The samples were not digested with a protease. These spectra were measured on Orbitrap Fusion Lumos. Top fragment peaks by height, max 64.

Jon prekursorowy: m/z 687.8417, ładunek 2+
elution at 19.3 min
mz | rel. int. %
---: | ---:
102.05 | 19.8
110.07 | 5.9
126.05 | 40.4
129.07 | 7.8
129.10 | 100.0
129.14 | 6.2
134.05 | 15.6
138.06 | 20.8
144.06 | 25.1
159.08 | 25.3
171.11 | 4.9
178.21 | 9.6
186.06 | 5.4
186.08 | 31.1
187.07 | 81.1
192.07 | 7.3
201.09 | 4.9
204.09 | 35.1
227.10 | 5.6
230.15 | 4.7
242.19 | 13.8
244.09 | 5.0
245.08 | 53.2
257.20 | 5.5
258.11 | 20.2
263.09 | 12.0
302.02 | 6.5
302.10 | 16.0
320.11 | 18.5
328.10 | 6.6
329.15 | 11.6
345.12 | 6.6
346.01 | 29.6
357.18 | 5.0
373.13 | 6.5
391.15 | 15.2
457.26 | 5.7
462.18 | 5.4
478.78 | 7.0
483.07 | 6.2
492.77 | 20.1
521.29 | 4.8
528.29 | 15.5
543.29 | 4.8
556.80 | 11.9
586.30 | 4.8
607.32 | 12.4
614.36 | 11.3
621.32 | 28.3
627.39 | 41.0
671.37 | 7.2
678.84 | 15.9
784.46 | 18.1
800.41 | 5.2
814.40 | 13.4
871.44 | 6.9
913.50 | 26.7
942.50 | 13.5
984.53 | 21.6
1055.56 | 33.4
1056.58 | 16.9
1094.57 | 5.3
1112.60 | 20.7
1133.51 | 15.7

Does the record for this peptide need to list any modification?
No, there is none to report.

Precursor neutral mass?
1373.669 Da [(m/z − 1.00728) × 2].

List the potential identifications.
IKKEDGLEAAGED (99%)

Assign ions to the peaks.
imm. E: 102.05
y1: 134.05
b2: 242.19
y2-H2O: 245.08
int(AGE): 258.11
y2: 263.09
y3-H2O: 302.10
y3: 320.11
int(EAAG): 329.15
y4-H2O: 373.13
y4: 391.15
b8^2+: 457.26
y5: 462.18
b9^2+: 492.77
b10^2+: 528.29
b11^2+: 556.80
b5: 614.36
b12^2+: 621.32
p-H2O^2+: 678.84
b7: 784.46
b8: 913.50
b9: 984.53
b11: 1112.60
y11: 1133.51

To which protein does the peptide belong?
Nucleolin-like (LOC108252678, A0A3Q0J2D4), residues 200 to 212.

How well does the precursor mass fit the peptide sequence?
Calculated m/z 687.8410 implies an error of +1.0 ppm.